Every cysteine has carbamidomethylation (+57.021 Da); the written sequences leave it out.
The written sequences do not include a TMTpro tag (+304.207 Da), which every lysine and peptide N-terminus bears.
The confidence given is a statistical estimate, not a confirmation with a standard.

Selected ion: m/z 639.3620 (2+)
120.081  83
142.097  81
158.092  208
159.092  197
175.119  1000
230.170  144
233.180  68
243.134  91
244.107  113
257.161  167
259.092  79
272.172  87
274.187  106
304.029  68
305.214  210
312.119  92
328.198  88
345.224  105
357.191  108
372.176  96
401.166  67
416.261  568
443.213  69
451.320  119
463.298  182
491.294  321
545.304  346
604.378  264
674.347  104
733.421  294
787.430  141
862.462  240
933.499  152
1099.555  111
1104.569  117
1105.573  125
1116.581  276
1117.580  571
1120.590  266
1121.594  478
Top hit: WIEEAAVR
Confidence: confident, 99%
Not ruled out: none close
PTMs: only the fixed ones
Bonds covered: 7 of 7
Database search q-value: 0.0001
Source protein: Dimethylglycine dehydrogenase, mitochondrial (Dmgdh, Q63342)
Species: Rattus norvegicus
Stretches of unproven order: none
Peak identities: 158.092 y1-NH3, 159.092 Imm-W, 175.119 y1, 243.134 int. IE, 257.161 y2-NH3, 259.092 int. EE, 274.187 y2, 305.214 tag ion, 328.198 y3-NH3, 345.224 y3, 372.176 int. IEE, 401.166 int. EEAA, 416.261 y4, 443.213 int. IEEA, 463.298 a1, 491.294 b1, 545.304 y5, 604.378 b2, 674.347 y6, 733.421 b3, 787.430 y7, 862.462 b4, 933.499 b5

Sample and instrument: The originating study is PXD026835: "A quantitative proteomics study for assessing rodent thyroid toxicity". The sample was sourced from Rattus norvegicus. The sample: strain: Wistar (RjHan:WI), male; material: liver; fraction: 2. The proteins were cleaved with trypsin. How were the spectra acquired? On Q Exactive HF, using HCD.